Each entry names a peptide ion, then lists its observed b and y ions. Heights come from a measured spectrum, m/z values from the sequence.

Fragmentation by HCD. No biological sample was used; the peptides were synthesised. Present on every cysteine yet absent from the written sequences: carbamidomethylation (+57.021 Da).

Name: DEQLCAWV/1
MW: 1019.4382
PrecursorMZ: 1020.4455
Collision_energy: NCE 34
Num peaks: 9
245.077 34 b(2)
304.166 19 y(2)
373.135 100 b(3)
375.203 1 y(3)
486.219 35 b(4)
535.233 4 y(4)
646.250 8 b(5)
717.287 9 b(6)
903.367 5 b(7)

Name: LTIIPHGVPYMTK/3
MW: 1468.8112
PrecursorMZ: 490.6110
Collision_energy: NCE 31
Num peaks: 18
147.113 7 y(1)
215.139 49 b(2)
248.160 13 y(2)
320.162 2 y(5)(2+)
328.223 3 b(3)
379.201 5 y(3)
466.737 58 y(8)(2+)
515.263 100 y(9)(2+)
542.264 2 y(4)
571.805 11 y(10)(2+)
628.347 3 y(11)(2+)
639.317 28 y(5)
678.871 6 y(12)(2+)
738.385 2 y(6)
795.407 23 y(7)
932.466 7 y(8)
1029.519 28 y(9)
1142.603 2 y(10)

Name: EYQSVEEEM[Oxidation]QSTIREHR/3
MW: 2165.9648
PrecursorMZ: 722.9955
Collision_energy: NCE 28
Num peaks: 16
175.119 4 y(1)
293.113 5 b(2)
312.178 5 y(2)
406.230 2 y(6)(2+)
421.172 5 b(3)
449.746 2 y(7)(2+)
508.204 2 b(4)
513.776 3 y(8)(2+)
587.293 6 y(9)(2+)
651.815 13 y(10)(2+)
716.336 29 y(11)(2+)
780.857 100 y(12)(2+)
830.391 33 y(13)(2+)
873.907 89 y(14)(2+)
937.937 28 y(15)(2+)
1019.468 2 y(16)(2+)

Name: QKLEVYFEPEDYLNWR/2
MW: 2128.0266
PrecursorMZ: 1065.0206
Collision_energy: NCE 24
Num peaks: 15
370.245 21 b(3)
499.287 16 b(4)
598.356 32 b(5)
751.389 37 y(5)
761.419 11 b(6)
908.488 11 b(7)
1037.530 42 b(8)
1092.511 100 y(8)
1221.553 37 y(9)
1368.622 42 y(10)
1378.652 11 b(11)
1531.685 58 y(11)
1630.754 16 y(12)
1759.796 11 y(13)
1872.880 11 y(14)

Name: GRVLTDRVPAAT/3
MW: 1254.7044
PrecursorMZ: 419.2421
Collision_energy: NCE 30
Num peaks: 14
120.066 64 y(1)
191.103 7 y(2)
313.198 8 b(3)
359.193 1 y(4)
399.733 38 b(7)(2+)
426.282 7 b(4)
449.267 34 b(8)(2+)
497.793 10 b(9)(2+)
527.330 1 b(5)
533.312 100 b(10)(2+)
568.830 58 b(11)(2+)
599.849 1 y(11)(2+)
642.357 9 b(6)
729.389 1 y(7)

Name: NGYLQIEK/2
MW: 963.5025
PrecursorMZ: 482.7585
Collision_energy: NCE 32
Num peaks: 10
147.113 28 y(1)
172.072 33 b(2)
276.155 23 y(2)
315.695 5 y(5)(2+)
335.135 33 b(3)
389.239 41 y(3)
517.298 39 y(4)
630.382 100 y(5)
793.445 26 y(6)
850.467 30 y(7)

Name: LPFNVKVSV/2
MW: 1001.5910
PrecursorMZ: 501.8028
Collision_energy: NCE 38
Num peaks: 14
118.086 32 y(1)
205.118 100 y(2)
211.144 40 b(2)
304.187 4 y(3)
358.213 4 b(3)
432.282 76 y(4)
445.261 63 y(8)(2+)
472.255 29 b(4)
531.350 25 y(5)
571.324 32 b(5)
645.393 48 y(6)
699.419 7 b(6)
792.461 53 y(7)
889.514 7 y(8)

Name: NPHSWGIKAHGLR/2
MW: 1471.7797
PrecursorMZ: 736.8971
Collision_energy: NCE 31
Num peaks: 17
175.119 6 y(1)
212.103 1 b(2)
345.224 4 y(3)
349.162 5 b(3)
436.194 2 b(4)
482.283 4 y(4)
519.304 4 y(9)(2+)
553.320 6 y(5)
562.820 10 y(10)(2+)
631.349 100 y(11)(2+)
679.876 12 y(12)(2+)
681.415 8 y(6)
794.500 2 y(7)
851.521 15 y(8)
1037.600 20 y(9)
1124.632 27 y(10)
1261.691 6 y(11)

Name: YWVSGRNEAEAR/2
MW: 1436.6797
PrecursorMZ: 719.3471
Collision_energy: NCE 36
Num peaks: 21
175.119 49 y(1)
246.156 100 y(2)
350.150 64 b(2)
375.199 1 y(3)
423.215 2 y(7)(2+)
446.236 22 y(4)
449.218 5 b(3)
451.726 5 y(8)(2+)
495.242 6 y(9)(2+)
536.250 2 b(4)
544.776 8 y(10)(2+)
575.278 5 y(5)
637.815 5 y(11)(2+)
689.321 15 y(6)
749.373 5 b(6)
863.416 2 b(7)
989.476 5 y(9)
992.458 16 b(8)
1063.496 8 b(9)
1192.538 46 b(10)
1263.575 6 b(11)

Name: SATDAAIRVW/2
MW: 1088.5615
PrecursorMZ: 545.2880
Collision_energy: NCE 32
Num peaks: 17
159.076 43 b(2)
205.097 20 y(1)
260.124 11 b(3)
304.166 8 y(2)
375.151 7 b(4)
443.243 4 b(9)(2+)
446.188 4 b(5)
460.267 33 y(3)
517.225 3 b(6)
573.351 59 y(4)
644.388 91 y(5)
715.425 100 y(6)
786.410 13 b(8)
830.452 73 y(7)
885.479 10 b(9)
931.500 54 y(8)
1002.537 2 y(9)

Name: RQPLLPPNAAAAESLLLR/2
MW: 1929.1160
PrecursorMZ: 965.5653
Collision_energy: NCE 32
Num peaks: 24
175.119 76 y(1)
285.167 22 b(2)
401.287 8 y(3)
529.809 14 b(10)(2+)
565.327 29 b(11)(2+)
600.846 15 b(12)(2+)
601.403 27 y(5)
608.388 57 b(5)
661.875 39 y(13)(2+)
665.367 13 b(13)(2+)
708.883 12 b(14)(2+)
765.425 7 b(15)(2+)
821.967 11 b(16)(2+)
878.509 9 b(17)(2+)
1058.611 9 b(10)
1225.690 12 y(12)
1322.743 100 y(13)
1329.727 26 b(13)
1435.827 14 y(14)
1529.844 10 b(15)
1642.927 8 b(16)
1645.964 43 y(16)
1756.012 29 b(17)
1774.022 23 y(17)

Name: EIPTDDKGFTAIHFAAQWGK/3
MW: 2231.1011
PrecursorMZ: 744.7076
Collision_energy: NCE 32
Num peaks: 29
147.113 23 y(1)
204.134 33 y(2)
243.134 28 b(2)
390.214 47 y(3)
472.741 65 y(8)(2+)
502.240 2 b(9)(2+)
518.272 14 y(4)
529.283 7 y(9)(2+)
556.261 5 b(5)
589.309 21 y(5)
660.346 56 y(6)
688.859 5 y(12)(2+)
717.370 28 y(13)(2+)
781.417 28 y(14)(2+)
786.888 7 b(14)(2+)
807.415 88 y(7)
822.407 2 b(15)(2+)
838.931 21 y(15)(2+)
857.925 7 b(16)(2+)
896.444 28 y(16)(2+)
944.474 63 y(8)
946.968 35 y(17)(2+)
995.495 100 y(18)(2+)
1057.558 16 y(9)
1128.595 9 y(10)
1229.643 9 y(11)
1288.642 5 b(12)
1376.711 5 y(12)
1433.732 14 y(13)

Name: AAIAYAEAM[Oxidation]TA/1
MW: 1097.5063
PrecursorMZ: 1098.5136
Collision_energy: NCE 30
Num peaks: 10
191.103 12 y(2)
256.166 73 b(3)
327.203 100 b(4)
338.138 31 y(3)
490.266 59 b(5)
561.303 41 b(6)
609.255 21 y(6)
690.346 60 b(7)
761.383 56 b(8)
908.418 21 b(9)